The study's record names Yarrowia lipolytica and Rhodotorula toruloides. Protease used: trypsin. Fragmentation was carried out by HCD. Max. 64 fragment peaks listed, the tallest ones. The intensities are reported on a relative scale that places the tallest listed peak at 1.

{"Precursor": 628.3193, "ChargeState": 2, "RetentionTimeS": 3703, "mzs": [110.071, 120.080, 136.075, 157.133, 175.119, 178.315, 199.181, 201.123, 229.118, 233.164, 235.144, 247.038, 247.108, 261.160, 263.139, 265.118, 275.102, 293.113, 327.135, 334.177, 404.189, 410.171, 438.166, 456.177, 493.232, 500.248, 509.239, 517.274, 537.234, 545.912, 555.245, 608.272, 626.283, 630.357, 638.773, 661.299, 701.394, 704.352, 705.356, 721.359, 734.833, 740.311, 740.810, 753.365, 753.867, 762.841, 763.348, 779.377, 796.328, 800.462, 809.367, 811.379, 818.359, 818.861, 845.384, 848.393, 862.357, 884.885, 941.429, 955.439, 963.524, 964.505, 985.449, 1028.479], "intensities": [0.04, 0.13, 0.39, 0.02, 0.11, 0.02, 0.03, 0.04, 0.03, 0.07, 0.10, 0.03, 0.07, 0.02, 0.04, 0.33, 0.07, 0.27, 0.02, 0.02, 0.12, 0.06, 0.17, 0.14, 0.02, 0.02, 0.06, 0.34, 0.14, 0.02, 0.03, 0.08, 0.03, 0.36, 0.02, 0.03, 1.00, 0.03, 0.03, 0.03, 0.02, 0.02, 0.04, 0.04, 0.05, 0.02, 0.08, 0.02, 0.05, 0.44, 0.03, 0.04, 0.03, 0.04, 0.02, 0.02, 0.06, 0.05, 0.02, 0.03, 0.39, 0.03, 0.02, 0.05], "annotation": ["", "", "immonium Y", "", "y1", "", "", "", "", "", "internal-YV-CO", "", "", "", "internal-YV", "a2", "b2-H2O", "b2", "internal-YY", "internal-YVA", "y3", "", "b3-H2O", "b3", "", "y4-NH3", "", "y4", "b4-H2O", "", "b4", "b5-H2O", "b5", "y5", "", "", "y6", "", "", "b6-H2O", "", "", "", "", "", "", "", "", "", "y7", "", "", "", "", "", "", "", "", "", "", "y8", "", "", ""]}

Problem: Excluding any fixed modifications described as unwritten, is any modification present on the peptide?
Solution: Modifications to report: none.

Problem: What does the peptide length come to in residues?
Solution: It has 10 residues.

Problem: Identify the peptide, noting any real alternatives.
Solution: EYYVAILNDR, probability 0.99

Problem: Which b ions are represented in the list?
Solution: b2, b3, b4 and b5.

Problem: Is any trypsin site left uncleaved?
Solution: The peptide contains none.

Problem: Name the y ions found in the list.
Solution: y1, y3, y4, y5, y6, y7 and y8.